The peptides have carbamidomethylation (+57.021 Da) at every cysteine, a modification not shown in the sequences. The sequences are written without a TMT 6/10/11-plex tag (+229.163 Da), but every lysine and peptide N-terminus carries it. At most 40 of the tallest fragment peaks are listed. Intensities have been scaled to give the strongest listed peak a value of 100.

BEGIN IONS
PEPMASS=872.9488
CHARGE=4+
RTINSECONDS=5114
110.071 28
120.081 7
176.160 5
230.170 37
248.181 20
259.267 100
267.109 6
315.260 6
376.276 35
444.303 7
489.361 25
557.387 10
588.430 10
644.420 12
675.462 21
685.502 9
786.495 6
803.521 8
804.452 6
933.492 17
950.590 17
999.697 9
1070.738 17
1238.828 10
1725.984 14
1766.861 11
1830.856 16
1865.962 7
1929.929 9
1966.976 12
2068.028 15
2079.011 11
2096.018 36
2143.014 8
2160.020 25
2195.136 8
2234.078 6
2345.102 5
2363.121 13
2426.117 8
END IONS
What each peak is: none
What it could be: no peptide assigned

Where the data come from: Biological source: Bacillus subtilis PY79. The protease used was trypsin. Which instrument? Orbitrap Fusion.